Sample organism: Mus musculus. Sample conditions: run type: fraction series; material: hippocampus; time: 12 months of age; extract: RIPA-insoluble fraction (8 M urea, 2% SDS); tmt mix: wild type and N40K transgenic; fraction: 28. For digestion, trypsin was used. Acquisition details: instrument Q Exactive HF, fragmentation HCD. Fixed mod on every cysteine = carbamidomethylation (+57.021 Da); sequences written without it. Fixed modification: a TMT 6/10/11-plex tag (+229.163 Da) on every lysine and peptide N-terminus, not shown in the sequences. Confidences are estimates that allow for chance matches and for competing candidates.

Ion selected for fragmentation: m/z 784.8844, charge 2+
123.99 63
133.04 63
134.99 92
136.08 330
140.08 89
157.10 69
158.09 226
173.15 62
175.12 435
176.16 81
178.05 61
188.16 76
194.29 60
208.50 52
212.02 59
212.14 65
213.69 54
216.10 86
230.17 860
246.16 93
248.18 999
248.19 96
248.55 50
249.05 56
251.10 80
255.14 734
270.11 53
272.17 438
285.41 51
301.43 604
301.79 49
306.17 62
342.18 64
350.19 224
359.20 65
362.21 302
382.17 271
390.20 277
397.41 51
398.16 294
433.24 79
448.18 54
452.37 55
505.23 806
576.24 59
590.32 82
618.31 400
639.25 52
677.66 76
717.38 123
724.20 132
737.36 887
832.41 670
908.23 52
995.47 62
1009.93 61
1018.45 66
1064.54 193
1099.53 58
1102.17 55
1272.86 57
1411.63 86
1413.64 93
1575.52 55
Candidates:
1. CDIVDYSQSPR: confident
Mods: only the fixed ones | Share of listed intensity explained: 59% | Bond coverage: 9 of 10 | Taxon: Mus musculus | Measured neutral mass: 1567.754 Da | Stretches of unproven order: S7-Q8
Peak assignments:
| m/z | ion |
|---|---|
| 175.12 | y1 |
| 272.17 | y2 |
| 359.20 | y3 |
| 737.36 | y6 |
| 1064.54 | y9 |
| 390.20 | b1 |
| 505.23 | b2 |
| 618.31 | b3 |
| 717.38 | b4 |
| 832.41 | b5 |
| 995.47 | b6 |
| 158.09 | y1-NH3 |
| 255.14 | y2-NH3 |
| 342.18 | y3-NH3 |
| 362.21 | a1 |
| 590.32 | a3 |
| 216.10 | int SQ |
| 251.10 | int YS |
| 133.04 | imm. C(cam) |
| 136.08 | imm. Y |
| 230.17 | intact tag |